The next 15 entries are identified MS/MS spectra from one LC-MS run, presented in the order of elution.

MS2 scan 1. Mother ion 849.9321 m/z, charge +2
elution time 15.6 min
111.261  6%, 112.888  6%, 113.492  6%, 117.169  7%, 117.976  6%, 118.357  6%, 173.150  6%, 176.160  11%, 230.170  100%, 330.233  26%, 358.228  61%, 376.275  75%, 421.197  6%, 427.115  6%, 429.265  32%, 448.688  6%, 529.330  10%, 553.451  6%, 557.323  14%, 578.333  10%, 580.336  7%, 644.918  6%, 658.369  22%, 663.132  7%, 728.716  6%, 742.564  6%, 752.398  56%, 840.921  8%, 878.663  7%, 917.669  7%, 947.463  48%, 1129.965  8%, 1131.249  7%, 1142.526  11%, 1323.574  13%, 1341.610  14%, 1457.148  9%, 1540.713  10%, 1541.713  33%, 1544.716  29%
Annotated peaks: 376.28 is y1 +K(+229.16) | 578.33 is y3 +SD | 752.40 is y5 +SS | 1142.53 is y9 | 358.23 is b1 +(+229.16)-Q | 429.27 is b2 +A | 557.32 is b3 +Q | 658.37 is b4 +T | 947.46 is b7 +SSD | 1323.57 is b11 | 330.23 is a1 | 529.33 is a3 | 840.92 is precursor-H2O^2 | 230.17 is tag ion
Candidate: (+229.16)-QAQTSSDSSSDK(+229.16) [0.99]
Cleavages seen: 7 of 11

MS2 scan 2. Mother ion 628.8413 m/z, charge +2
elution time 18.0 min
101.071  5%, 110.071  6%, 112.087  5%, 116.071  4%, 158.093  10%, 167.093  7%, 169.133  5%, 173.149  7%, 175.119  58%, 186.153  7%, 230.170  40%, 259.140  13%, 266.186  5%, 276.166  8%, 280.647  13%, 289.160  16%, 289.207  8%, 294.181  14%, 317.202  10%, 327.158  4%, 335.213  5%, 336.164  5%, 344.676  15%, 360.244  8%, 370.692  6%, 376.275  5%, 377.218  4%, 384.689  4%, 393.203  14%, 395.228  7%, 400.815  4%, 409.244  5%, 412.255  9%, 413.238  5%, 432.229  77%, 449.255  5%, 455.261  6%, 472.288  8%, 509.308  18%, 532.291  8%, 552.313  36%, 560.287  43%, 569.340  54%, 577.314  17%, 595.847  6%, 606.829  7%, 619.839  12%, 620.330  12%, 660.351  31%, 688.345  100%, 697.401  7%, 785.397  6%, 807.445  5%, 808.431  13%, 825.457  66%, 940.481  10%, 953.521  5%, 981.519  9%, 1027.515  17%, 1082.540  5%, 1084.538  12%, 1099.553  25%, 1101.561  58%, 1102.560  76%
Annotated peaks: 175.12 is y1 +R | 276.17 is y2 +T | 472.29 is y4 +PV | 569.34 is y5 +P | 697.40 is y6 +Q | 825.46 is y7 +Q | 940.48 is y8 +D | 317.20 is b1 +(+229.16)-S | 432.23 is b2 +D | 560.29 is b3 +Q | 688.35 is b4 +Q | 785.40 is b5 +P | 981.52 is b7 +PV | 158.09 is y1-NH3 | 259.14 is y2-NH3 | 455.26 is y4-NH3 | 552.31 is y5-NH3 | 807.45 is y7-H2O | 808.43 is y7-NH3 | 289.21 is a1 | 532.29 is a3 | 660.35 is a4 | 953.52 is a7 | 619.84 is precursor-H2O^2 | 620.33 is precursor-NH3^2 | 294.18 is int. PPV | 395.23 is int. PPVT | 101.07 is imm(Q) | 112.09 is imm(R-NH3) | 230.17 is tag ion
Candidate: (+229.16)-SDQQPPVTR [0.99]
Cleavages seen: 7 of 8

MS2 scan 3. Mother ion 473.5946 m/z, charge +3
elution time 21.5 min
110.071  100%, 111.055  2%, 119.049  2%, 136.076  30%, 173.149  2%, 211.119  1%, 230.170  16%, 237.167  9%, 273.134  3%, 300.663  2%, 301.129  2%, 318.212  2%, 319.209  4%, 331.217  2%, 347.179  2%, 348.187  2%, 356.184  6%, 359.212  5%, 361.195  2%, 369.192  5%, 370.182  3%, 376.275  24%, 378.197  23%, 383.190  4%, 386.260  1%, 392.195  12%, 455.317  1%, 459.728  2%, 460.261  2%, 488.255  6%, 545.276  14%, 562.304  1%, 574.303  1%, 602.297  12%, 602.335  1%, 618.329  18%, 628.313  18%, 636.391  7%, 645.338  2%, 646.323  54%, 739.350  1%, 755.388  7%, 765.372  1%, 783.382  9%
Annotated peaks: 376.28 is y1 +K(+229.16) | 237.17 is y2^2 +P | 636.39 is y3 +Y | 359.21 is b1 +(+229.16)-E | 488.26 is b2 +E | 545.28 is b3 +G | 646.32 is b4 +T | 783.38 is b5 +H | 392.20 is b5^2 | 455.32 is y2-H2O | 628.31 is b4-H2O | 765.37 is b5-H2O | 383.19 is b5-H2O^2 | 331.22 is a1 | 460.26 is a2 | 618.33 is a4 | 755.39 is a5 | 273.13 is int. HY-CO | 301.13 is int. HY | 110.07 is imm(H) | 136.08 is imm(Y) | 230.17 is tag ion
Candidate: (+229.16)-EEGTHYPK(+229.16) [0.99]
Cleavages seen: 7 of 7

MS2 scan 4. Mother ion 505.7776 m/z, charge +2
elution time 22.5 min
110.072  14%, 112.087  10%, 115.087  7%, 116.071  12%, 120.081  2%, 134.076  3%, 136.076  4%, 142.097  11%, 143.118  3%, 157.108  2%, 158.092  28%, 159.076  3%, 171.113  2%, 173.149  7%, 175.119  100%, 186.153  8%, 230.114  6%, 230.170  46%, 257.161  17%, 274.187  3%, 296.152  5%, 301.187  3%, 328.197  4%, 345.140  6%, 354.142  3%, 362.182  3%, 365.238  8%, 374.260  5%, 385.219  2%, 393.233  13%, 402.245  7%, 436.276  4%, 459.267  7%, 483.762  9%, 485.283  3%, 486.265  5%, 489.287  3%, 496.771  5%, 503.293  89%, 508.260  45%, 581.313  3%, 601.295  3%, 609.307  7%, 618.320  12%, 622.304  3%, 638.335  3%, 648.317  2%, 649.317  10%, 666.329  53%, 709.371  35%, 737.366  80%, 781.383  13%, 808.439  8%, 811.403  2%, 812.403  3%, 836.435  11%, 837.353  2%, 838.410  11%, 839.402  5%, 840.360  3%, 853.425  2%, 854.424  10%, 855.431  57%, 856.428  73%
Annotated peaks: 175.12 is y1 +R | 274.19 is y2 +V | 402.25 is y4 +GA | 503.29 is y5 +T | 618.32 is y6 +D | 393.23 is b1 +(+229.16)-Y | 508.26 is b2 +D | 609.31 is b3 +T | 666.33 is b4 +G | 737.37 is b5 +A | 836.44 is b6 +V | 157.11 is y1-H2O | 158.09 is y1-NH3 | 257.16 is y2-NH3 | 328.20 is y3-NH3 | 385.22 is y4-NH3 | 485.28 is y5-H2O | 486.27 is y5-NH3 | 601.30 is y6-NH3 | 648.32 is b4-H2O | 365.24 is a1 | 581.31 is a3 | 638.34 is a4 | 709.37 is a5 | 808.44 is a6 | 496.77 is precursor-H2O^2 | 143.12 is int. AV-CO | 159.08 is int. TG | 171.11 is int. AV | 230.11 is int. TGA | 345.14 is int. DTGA | 112.09 is imm(R-NH3) | 136.08 is imm(Y) | 230.17 is tag ion
Candidate: (+229.16)-YDTGAVR [0.99]
Cleavages seen: 6 of 6

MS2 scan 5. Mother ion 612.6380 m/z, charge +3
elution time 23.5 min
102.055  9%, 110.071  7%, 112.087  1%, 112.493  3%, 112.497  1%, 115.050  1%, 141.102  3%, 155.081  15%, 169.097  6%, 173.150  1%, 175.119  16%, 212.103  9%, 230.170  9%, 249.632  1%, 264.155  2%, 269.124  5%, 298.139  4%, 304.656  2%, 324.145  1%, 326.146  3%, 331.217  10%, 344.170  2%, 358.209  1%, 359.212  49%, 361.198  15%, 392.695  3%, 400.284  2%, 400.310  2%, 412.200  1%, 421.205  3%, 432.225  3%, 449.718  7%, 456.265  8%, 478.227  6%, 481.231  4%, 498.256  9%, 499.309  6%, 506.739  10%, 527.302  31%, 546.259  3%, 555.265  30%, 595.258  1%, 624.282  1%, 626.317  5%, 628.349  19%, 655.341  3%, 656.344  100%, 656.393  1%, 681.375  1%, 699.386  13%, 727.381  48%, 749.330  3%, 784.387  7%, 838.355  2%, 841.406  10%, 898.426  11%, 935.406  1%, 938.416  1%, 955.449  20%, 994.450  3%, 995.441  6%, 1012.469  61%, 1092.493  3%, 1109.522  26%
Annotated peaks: 175.12 is y1 +R | 361.20 is y2 +W | 498.26 is y3 +H | 249.63 is y3^2 | 626.32 is y4 +Q | 784.39 is y6 +GT | 392.70 is y6^2 | 841.41 is y7 +G | 421.21 is y7^2 | 898.43 is y8 +G | 449.72 is y8^2 | 955.45 is y9 +G | 478.23 is y9^2 | 1012.47 is y10 +G | 506.74 is y10^2 | 555.27 is y11^2 +P | 359.21 is b1 +(+229.16)-E | 456.27 is b2 +P | 527.30 is b3 +A | 656.34 is b4 +E | 727.38 is b5 +A | 344.17 is y2-NH3 | 481.23 is y3-NH3 | 412.20 is y7-H2O^2 | 938.42 is y9-NH3 | 994.45 is y10-H2O | 995.44 is y10-NH3 | 1092.49 is y11-NH3 | 546.26 is y11-H2O^2 | 331.22 is a1 | 499.31 is a3 | 628.35 is a4 | 699.39 is a5 | 115.05 is int. GG | 141.10 is int. PA-CO | 155.08 is int. PG | 169.10 is int. PA | 212.10 is int. PGG | 269.12 is int. PGGG | 298.14 is int. PAE | 324.15 is int. HW | 326.15 is int. PGGGG | 102.06 is imm(E) | 110.07 is imm(H) | 112.09 is imm(R-NH3) | 230.17 is tag ion
Candidate: (+229.16)-EPAEAPGGGGGTQHWR [0.99]
Cleavages seen: 14 of 15

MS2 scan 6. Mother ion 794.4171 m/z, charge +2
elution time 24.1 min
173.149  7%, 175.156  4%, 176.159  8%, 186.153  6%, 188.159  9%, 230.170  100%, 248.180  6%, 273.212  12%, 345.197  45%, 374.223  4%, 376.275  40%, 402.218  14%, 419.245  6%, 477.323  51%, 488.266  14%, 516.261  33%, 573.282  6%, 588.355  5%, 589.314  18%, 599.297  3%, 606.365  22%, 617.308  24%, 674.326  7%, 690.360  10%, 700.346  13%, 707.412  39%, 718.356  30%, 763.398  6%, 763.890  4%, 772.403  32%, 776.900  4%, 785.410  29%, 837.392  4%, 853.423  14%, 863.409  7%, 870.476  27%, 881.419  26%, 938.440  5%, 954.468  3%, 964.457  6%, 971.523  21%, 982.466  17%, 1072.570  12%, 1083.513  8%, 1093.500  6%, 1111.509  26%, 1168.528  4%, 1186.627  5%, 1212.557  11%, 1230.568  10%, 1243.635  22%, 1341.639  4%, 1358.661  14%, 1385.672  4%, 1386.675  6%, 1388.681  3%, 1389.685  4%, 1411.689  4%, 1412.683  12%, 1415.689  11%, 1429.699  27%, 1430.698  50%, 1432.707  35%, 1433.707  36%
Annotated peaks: 376.28 is y1 +K(+229.16) | 477.32 is y2 +T | 606.37 is y3 +E | 707.41 is y4 +T | 870.48 is y5 +Y | 971.52 is y6 +T | 1072.57 is y7 +T | 1243.64 is y9 +GN | 345.20 is b1 +(+229.16)-D | 402.22 is b2 +G | 516.26 is b3 +N | 617.31 is b4 +T | 718.36 is b5 +T | 881.42 is b6 +Y | 982.47 is b7 +T | 1111.51 is b8 +E | 1212.56 is b9 +T | 588.36 is y3-H2O | 599.30 is b4-H2O | 700.35 is b5-H2O | 863.41 is b6-H2O | 964.46 is b7-H2O | 1093.50 is b8-H2O | 374.22 is a2 | 488.27 is a3 | 589.31 is a4 | 690.36 is a5 | 853.42 is a6 | 954.47 is a7 | 1083.51 is a8 | 785.41 is precursor-H2O^2 | 230.17 is tag ion
Candidate: (+229.16)-DGNTTYTETK(+229.16) [0.99]
Cleavages seen: 9 of 9

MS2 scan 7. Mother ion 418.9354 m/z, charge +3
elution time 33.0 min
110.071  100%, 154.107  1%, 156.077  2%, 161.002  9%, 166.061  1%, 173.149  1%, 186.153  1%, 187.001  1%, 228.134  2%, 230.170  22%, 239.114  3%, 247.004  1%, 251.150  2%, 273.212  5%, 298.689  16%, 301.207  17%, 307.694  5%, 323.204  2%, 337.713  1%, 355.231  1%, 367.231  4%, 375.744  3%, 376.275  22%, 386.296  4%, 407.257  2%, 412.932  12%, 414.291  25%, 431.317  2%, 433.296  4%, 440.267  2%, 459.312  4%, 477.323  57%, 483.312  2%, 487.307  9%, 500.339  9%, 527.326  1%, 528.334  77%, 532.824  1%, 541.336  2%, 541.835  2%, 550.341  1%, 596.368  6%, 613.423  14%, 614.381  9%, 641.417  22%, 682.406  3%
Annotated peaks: 376.28 is y1 +K(+229.16) | 477.32 is y2 +T | 614.38 is y3 +H | 307.69 is y3^2 | 301.21 is b1 +(+229.16)-A | 414.29 is b2 +L | 528.33 is b3 +N | 641.42 is b4 +L | 440.27 is b6^2 +HT | 459.31 is y2-H2O | 596.37 is y3-H2O | 298.69 is y3-H2O^2 | 355.23 is y4-H2O^2 | 273.21 is a1 | 386.30 is a2 | 500.34 is a3 | 613.42 is a4 | 412.93 is precursor-H2O^3 | 228.13 is int. LN | 239.11 is int. HT | 251.15 is int. LH | 110.07 is imm(H) | 230.17 is tag ion
Candidate: (+229.16)-ALNLHTK(+229.16) [0.99]
Cleavages seen: 6 of 6

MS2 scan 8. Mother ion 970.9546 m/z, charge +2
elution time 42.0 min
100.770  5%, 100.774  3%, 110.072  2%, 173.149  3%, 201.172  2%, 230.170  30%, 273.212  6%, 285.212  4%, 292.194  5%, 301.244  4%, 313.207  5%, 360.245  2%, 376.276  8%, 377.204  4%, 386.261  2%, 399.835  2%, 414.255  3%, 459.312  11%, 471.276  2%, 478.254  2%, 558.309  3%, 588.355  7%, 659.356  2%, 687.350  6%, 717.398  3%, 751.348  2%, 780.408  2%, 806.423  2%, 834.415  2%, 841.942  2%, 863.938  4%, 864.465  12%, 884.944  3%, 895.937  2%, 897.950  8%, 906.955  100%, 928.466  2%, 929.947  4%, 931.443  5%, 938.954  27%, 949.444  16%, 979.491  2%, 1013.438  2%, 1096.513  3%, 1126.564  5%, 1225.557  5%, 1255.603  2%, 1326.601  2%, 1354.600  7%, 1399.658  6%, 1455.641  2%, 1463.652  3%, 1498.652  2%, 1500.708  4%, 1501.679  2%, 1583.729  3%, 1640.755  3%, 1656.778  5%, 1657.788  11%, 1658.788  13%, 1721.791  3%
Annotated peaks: 376.28 is y1 +K(+229.16) | 928.47 is y5 | 1463.65 is y10 | 377.20 is b1 +(+229.16)-M(+15.99) | 478.25 is b2 +T | 751.35 is b5 +GSE | 1013.44 is b7 +FD | 459.31 is y2-CH4SO | 588.36 is y3-CH4SO | 717.40 is y4-CH4SO | 864.47 is y5-CH4SO | 979.49 is y6-CH4SO | 1126.56 is y7-CH4SO | 1255.60 is y8-CH4SO | 1399.66 is y10-CH4SO | 1500.71 is y11-CH4SO | 414.26 is b2-CH4SO | 471.28 is b3-CH4SO | 558.31 is b4-CH4SO | 687.35 is b5-CH4SO | 834.42 is b6-CH4SO | 949.44 is b7-CH4SO | 1096.51 is b8-CH4SO | 1225.56 is b9-CH4SO | 1354.60 is b10-CH4SO | 938.95 is precursor-CH4SO^2 | 230.17 is tag ion
Candidate: (+229.16)-M(+15.99)TGSEFDFEEM(+15.99)K(+229.16) [0.90]
Cleavages seen: 5 of 11

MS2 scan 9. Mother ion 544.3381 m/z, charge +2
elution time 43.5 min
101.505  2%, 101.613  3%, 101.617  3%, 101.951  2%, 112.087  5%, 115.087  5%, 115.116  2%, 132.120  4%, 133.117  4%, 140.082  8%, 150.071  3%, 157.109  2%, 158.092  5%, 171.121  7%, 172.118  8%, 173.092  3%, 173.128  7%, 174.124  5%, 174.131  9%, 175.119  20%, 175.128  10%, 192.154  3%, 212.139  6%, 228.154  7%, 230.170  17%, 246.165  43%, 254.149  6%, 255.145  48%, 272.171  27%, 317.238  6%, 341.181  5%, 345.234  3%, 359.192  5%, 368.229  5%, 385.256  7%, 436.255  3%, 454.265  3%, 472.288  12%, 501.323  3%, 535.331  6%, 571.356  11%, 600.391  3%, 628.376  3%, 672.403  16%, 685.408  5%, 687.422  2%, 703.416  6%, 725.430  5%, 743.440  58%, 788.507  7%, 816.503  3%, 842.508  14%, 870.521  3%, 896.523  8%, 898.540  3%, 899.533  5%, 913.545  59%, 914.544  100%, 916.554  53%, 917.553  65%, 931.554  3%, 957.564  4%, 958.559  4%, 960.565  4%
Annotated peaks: 175.12 is y1 +R | 272.17 is y2 +P | 385.26 is y3 +L | 472.29 is y4 +S | 571.36 is y5 +V | 672.40 is y6 +T | 703.42 is b5 | 816.50 is b6 +L | 157.11 is y1-H2O | 158.09 is y1-NH3 | 255.15 is y2-NH3 | 368.23 is y3-NH3 | 685.41 is b5-H2O | 788.51 is a6 | 535.33 is precursor-H2O^2 | 112.09 is imm(R-NH3) | 230.17 is tag ion
Candidate: (+229.16)-VSTVSLPR [0.99]
Cleavages seen: 6 of 7

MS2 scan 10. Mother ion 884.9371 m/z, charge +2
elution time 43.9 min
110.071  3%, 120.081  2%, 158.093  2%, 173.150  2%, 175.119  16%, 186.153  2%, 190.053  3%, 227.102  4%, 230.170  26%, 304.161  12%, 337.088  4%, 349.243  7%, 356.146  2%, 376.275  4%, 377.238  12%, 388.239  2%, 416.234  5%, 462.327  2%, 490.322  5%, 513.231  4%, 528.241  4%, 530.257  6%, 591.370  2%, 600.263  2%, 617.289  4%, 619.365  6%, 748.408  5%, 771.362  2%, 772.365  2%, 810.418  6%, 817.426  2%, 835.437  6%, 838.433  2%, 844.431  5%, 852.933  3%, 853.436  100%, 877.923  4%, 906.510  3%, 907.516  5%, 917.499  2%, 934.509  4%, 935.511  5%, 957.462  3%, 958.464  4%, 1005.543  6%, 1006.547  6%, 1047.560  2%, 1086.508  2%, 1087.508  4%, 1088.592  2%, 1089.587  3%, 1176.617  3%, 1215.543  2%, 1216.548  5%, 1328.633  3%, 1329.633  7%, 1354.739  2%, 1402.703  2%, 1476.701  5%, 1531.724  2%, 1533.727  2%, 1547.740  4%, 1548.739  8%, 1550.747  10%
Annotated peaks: 175.12 is y1 +R | 304.16 is y2 +E | 530.26 is y4 +PE | 617.29 is y5 +S | 377.24 is b1 +(+229.16)-F | 490.32 is b2 +L | 619.37 is b3 +E | 748.41 is b4 +E | 835.44 is b5 +S | 934.51 is b6 +V | 1005.54 is b7 +A | 158.09 is y1-NH3 | 513.23 is y4-NH3 | 600.26 is y5-NH3 | 771.36 is y7-CH4SO | 957.46 is y9-CH4SO | 1086.51 is y10-CH4SO | 1215.54 is y11-CH4SO | 1328.63 is y12-CH4SO | 817.43 is b5-H2O | 349.24 is a1 | 462.33 is a2 | 591.37 is a3 | 906.51 is a6 | 852.93 is precursor-CH4SO^2 | 356.15 is int. PEE | 120.08 is imm(F) | 230.17 is tag ion | 1006.55 is b7 iso1
Candidate: (+229.16)-FLEESVAM(+15.99)SPEER [0.99]
Cleavages seen: 11 of 12

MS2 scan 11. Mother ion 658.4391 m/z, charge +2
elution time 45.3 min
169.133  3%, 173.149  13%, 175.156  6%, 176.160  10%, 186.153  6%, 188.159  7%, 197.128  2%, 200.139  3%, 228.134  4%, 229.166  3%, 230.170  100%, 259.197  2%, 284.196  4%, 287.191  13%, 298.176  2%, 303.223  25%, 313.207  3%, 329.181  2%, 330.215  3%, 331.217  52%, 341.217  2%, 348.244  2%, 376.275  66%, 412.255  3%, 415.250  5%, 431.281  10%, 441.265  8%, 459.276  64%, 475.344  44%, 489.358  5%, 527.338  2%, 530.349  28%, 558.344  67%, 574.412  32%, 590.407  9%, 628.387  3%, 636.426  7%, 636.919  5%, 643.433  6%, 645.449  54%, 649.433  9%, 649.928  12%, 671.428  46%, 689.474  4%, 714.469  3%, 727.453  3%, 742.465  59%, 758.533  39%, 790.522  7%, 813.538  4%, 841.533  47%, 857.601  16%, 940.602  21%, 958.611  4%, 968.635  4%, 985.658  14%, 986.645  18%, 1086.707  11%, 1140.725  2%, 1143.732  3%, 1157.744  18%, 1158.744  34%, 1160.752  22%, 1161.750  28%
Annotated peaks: 376.28 is y1 +K(+229.16) | 475.34 is y2 +V | 574.41 is y3 +V | 645.45 is y4 +A | 758.53 is y5 +I | 857.60 is y6 +V | 985.66 is y7 +Q | 331.22 is b1 +(+229.16)-T | 459.28 is b2 +Q | 558.34 is b3 +V | 671.43 is b4 +I | 742.47 is b5 +A | 841.53 is b6 +V | 940.60 is b7 +V | 968.64 is y7-NH3 | 441.27 is b2-H2O | 303.22 is a1 | 431.28 is a2 | 530.35 is a3 | 643.43 is a4 | 714.47 is a5 | 813.54 is a6 | 649.43 is precursor-H2O^2 | 649.93 is precursor-NH3^2 | 200.14 is int. QV-CO | 228.13 is int. QV | 284.20 is int. VIA | 341.22 is int. QVI | 412.26 is int. QVIA | 230.17 is tag ion
Candidate: (+229.16)-TQVIAVVK(+229.16) [0.99]
Cleavages seen: 7 of 7

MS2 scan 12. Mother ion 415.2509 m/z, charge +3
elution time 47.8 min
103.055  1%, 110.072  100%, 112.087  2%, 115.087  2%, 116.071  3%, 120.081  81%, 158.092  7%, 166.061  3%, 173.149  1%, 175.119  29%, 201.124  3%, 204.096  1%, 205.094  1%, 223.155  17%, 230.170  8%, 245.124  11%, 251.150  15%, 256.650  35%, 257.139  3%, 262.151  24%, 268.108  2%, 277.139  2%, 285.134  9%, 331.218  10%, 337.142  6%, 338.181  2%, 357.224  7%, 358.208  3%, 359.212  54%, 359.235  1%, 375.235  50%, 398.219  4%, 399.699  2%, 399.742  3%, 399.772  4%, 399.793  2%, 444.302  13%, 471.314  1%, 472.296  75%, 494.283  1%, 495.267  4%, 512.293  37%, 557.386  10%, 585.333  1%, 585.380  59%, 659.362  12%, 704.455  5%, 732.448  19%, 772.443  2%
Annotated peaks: 175.12 is y1 +R | 262.15 is y2 +S | 375.24 is y3 +I | 512.29 is y4 +H | 256.65 is y4^2 | 659.36 is y5 +F | 772.44 is y6 +L | 359.21 is b1 +(+229.16)-E | 472.30 is b2 +L | 585.38 is b3 +L | 732.45 is b4 +F | 158.09 is y1-NH3 | 245.12 is y2-NH3 | 357.22 is y3-H2O | 358.21 is y3-NH3 | 494.28 is y4-H2O | 495.27 is y4-NH3 | 331.22 is a1 | 444.30 is a2 | 557.39 is a3 | 704.46 is a4 | 201.12 is int. IS | 223.16 is int. HI-CO | 251.15 is int. HI | 257.14 is int. FH-CO | 285.13 is int. FH | 338.18 is int. HIS | 398.22 is int. LFH | 110.07 is imm(H) | 112.09 is imm(R-NH3) | 120.08 is imm(F) | 230.17 is tag ion
Candidate: (+229.16)-ELLFHISR [0.99]
Cleavages seen: 7 of 7

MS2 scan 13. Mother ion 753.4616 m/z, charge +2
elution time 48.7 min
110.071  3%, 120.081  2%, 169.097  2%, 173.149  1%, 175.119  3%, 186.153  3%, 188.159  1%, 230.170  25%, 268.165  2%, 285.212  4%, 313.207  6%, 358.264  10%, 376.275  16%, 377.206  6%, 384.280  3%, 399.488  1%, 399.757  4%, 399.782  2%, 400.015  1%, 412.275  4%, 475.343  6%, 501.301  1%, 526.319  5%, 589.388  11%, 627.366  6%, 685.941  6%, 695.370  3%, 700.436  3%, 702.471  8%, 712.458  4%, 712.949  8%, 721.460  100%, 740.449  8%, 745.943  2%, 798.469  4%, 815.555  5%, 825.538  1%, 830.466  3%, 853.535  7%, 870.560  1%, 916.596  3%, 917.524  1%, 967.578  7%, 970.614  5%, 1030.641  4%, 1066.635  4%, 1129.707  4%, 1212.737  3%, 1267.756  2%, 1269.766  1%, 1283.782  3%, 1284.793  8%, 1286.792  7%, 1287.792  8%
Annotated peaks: 376.28 is y1 +K(+229.16) | 475.34 is y2 +V | 589.39 is y3 +N | 702.47 is y4 +L | 815.56 is y5 +L | 916.60 is y6 +T | 1030.64 is y7 +N | 1129.71 is y8 +V | 377.21 is b1 +(+229.16)-M(+15.99) | 917.52 is b6 | 358.26 is y1-H2O | 412.28 is b2-CH4SO | 526.32 is b3-CH4SO | 627.37 is b4-CH4SO | 740.45 is b5-CH4SO | 853.54 is b6-CH4SO | 967.58 is b7-CH4SO | 721.46 is precursor-CH4SO^2 | 230.17 is tag ion
Candidate: (+229.16)-M(+15.99)VNTLLNVK(+229.16) [0.99]
Cleavages seen: 8 of 8

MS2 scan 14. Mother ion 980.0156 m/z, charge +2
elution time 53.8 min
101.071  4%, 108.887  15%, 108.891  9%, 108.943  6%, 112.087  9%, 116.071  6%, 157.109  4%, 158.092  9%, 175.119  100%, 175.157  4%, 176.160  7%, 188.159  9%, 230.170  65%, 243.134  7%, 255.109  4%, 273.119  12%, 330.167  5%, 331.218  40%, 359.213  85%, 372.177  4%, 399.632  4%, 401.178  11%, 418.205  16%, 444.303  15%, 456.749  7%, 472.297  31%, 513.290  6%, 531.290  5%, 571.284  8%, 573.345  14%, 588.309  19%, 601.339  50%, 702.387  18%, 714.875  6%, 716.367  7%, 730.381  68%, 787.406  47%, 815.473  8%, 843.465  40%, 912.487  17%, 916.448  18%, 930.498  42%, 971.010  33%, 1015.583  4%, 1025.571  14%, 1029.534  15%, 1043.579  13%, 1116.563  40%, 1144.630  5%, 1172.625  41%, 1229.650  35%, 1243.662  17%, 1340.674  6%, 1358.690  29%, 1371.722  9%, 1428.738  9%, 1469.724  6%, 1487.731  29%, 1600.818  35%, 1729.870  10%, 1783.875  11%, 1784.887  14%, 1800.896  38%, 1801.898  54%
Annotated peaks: 175.12 is y1 +R | 418.21 is y4 +GAD | 531.29 is y5 +I | 588.31 is y6 +G | 716.37 is y7 +Q | 787.41 is y8 +A | 916.45 is y9 +E | 1029.53 is y10 +L | 1116.56 is y11 +S | 1229.65 is y12 +L | 1358.69 is y13 +E | 1487.73 is y14 +E | 1600.82 is y15 +L | 359.21 is b1 +(+229.16)-E | 472.30 is b2 +L | 601.34 is b3 +E | 730.38 is b4 +E | 843.47 is b5 +L | 930.50 is b6 +S | 1043.58 is b7 +L | 1172.63 is b8 +E | 1243.66 is b9 +A | 1371.72 is b10 +Q | 1428.74 is b11 +G | 157.11 is y1-H2O | 158.09 is y1-NH3 | 273.12 is y2-NH3 | 401.18 is y4-NH3 | 571.28 is y6-NH3 | 1340.67 is y13-H2O | 1469.72 is y14-H2O | 912.49 is b6-H2O | 1025.57 is b7-H2O | 331.22 is a1 | 444.30 is a2 | 573.35 is a3 | 702.39 is a4 | 815.47 is a5 | 1015.58 is a7 | 1144.63 is a8 | 971.01 is precursor-H2O^2 | 243.13 is int. LE | 330.17 is int. ELS | 372.18 is int. LEE | 101.07 is imm(Q) | 112.09 is imm(R-NH3) | 230.17 is tag ion
Candidate: (+229.16)-ELEELSLEAQGIGADR [0.99]
Cleavages seen: 13 of 15

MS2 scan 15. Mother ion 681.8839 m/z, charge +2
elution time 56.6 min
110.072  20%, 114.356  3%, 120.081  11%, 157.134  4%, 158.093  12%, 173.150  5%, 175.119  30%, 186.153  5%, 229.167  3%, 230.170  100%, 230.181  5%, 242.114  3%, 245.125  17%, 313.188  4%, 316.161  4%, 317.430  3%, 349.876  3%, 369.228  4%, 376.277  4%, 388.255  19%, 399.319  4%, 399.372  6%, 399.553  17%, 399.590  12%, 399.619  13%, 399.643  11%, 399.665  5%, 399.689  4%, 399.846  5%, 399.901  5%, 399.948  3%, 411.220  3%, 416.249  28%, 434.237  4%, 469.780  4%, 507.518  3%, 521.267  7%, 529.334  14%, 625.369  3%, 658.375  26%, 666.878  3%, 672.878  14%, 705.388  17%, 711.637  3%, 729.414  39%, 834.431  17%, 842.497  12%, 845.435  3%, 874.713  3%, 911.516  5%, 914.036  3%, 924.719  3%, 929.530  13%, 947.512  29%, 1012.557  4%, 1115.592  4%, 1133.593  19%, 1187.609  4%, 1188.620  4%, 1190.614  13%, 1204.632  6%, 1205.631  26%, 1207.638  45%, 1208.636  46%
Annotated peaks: 175.12 is y1 +R | 434.24 is y4 +TAS | 521.27 is y5 +S | 705.39 is y7 +AL | 834.43 is y8 +E | 947.51 is y9 +L | 416.25 is b1 +(+229.16)-W | 529.33 is b2 +L | 658.38 is b3 +E | 729.41 is b4 +A | 842.50 is b5 +L | 929.53 is b6 +S | 158.09 is y1-NH3 | 245.13 is y2-NH3 | 316.16 is y3-NH3 | 911.52 is b6-H2O | 1012.56 is b7-H2O | 388.26 is a1 | 672.88 is precursor-H2O^2 | 230.17 is tag ion
Candidate: (+229.16)-WLEALSTASR [0.99]
Cleavages seen: 7 of 9

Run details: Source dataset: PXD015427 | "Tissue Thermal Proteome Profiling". The sample comes from Rattus norvegicus. Heated tissue or blood lysates processed with modified SP3, trypsin digestion, TMT10 labelling; shotgun LC-MS/MS on Q Exactive and Orbitrap Fusion Lumos. The protein sample was treated with trypsin for digestion. Ion dissociation was performed by HCD.